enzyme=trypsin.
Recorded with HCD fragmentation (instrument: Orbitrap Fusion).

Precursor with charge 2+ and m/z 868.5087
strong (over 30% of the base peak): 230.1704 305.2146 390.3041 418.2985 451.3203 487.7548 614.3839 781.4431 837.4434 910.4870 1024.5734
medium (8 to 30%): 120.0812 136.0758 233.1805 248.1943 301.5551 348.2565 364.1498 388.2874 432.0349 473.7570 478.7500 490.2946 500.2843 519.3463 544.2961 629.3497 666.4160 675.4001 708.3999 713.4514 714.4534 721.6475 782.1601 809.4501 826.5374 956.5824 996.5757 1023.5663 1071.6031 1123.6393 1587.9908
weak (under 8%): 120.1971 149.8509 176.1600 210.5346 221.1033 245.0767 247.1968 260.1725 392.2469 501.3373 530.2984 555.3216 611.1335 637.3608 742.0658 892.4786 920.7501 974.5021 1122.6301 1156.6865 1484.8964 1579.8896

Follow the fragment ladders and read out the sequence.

With m/z 868.5087 and charge 2+, the precursor has a neutral mass of 1735.003 Da.

y ladder (C-terminus first), start = water + proton (19.018):
y1 451.3203: +432.3025 = K(+304.21)
y2 614.3839: +163.0636 = Y
y3 713.4514: +99.0675 = V
y4 826.5374: +113.0860 = L/I
MH+ - last y ion: 909.47 = an unresolved gap

We read the b series from the N-terminus, starting from a proton (1.007):
b1 418.2985: +417.2912 = L/I with the terminal +304.21
b2 519.3463: +101.0478 = T
b3 666.4160: +147.0697 = F
b4 781.4431: +115.0271 = D
b5 910.4870: +129.0439 = E
b6 1023.5663: +113.0793 = L/I
b7 1122.6301: +99.0638 = V
Step from the final b ion to the whole peptide (MH+ - H2O): 595.37 = a gap (could be K(+304.21) + Y, in either order)

The peptide [TMTpro]-LTFDEIVYK[TMTpro] is the match, with a theoretical mass of 1735.005 Da. Caveat: nothing in these steps tells L from I.

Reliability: near certain, 99%
Labelled peaks: 418.30 = b1; 451.32 = y1; 305.21 = whole tag; 390.30 = a1; 910.49 = b5; 781.44 = b4; 614.38 = y2; 519.35 = b2; 713.45 = y3; 120.08 = imm(F); 1023.57 = b6; 136.08 = imm(Y); 826.54 = y4; 666.42 = b3; 364.15 = TFD internal; 501.34 = b2-H2O; 892.48 = b5-H2O; 1122.63 = b7